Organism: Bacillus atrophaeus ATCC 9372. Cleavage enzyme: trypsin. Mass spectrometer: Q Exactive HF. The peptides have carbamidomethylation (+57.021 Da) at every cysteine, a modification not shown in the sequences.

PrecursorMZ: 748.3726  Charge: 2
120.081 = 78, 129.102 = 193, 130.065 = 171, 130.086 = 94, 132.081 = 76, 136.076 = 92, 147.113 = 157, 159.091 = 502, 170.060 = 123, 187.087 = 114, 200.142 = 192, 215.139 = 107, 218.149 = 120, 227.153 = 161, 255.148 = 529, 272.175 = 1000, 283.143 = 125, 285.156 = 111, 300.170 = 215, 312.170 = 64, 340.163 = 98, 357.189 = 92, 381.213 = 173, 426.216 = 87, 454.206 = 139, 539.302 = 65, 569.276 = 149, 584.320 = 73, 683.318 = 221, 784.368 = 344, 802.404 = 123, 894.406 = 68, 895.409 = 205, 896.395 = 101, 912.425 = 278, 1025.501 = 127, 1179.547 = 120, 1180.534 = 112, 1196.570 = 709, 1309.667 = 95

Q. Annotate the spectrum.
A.
- 147.113: y(1)+ +K
- 218.149: y(2)+ +A
- 381.213: y(3)+ +Y
- 569.276: y(5)+ +GM
- 683.318: y(6)+ +N
- 784.368: y(7)+ +T
- 912.425: y(8)+ +Q
- 1025.501: y(9)+ +L
- 1196.570: y(11)+ +GN
- 1309.667: y(12)+ +L
- 300.170: b(2)+ +WL
- 357.189: b(3)+ +G
- 584.320: b(5)+ +NL
- 129.102: y(1)-H2O+
- 130.086: y(1)-NH3+
- 894.406: y(8)-H2O+
- 1179.547: y(11)-NH3+
- 454.206: b(4)-NH3+
- 272.175: a(2)+
- 285.156: LGN internal
- 136.076: Y immonium
- 159.091: W immonium

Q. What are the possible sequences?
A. WLGNLQTNGMYAK, 0.99

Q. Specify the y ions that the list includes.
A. y1, y2, y3, y5, y6, y7, y8, y9, y11 and y12.

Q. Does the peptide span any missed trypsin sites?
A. None.